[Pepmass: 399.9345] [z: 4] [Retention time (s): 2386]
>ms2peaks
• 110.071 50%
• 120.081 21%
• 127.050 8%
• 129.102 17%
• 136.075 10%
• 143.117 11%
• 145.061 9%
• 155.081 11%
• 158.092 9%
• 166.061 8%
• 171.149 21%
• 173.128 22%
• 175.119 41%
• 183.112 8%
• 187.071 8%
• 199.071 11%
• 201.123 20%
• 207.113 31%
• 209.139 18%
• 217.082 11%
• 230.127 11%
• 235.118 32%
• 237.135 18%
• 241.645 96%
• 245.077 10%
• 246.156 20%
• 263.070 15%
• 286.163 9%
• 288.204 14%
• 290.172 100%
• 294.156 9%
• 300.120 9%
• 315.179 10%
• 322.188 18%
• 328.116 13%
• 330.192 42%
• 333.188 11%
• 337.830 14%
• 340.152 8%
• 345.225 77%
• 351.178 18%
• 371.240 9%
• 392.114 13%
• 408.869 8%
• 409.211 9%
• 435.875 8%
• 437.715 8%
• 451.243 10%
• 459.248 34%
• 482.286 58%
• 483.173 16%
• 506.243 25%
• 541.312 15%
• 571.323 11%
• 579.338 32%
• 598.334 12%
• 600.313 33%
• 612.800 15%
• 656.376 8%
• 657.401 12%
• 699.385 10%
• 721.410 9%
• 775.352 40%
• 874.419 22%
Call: DGEAGGVHVNSDHFR - confident
Formula: C66H97N23O24
Calculated mass: 1595.7077 Da
Intensity explained: 27%
Bond coverage: 7 of 14
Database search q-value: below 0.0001
Observed mass: 1595.709 Da
Matched peaks:
ion	m/z
y1	175.12
y2	322.19
y3	459.25
y3(2+)	230.13
y6	775.35
y7	874.42
y7(2+)	437.72
y8(2+)	506.24
y8(3+)	337.83
y11(2+)	612.80
y11(3+)	408.87
y1-NH3	158.09
a2	145.06
internal GVH	294.16
internal HVN	351.18
immonium H	110.07
immonium F	120.08

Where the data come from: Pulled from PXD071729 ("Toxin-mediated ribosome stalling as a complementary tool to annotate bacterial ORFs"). The sample analysed here came from Mycobacterium tuberculosis H37Rv. Proteins were digested with trypsin. Acquisition was done on Orbitrap Eclipse.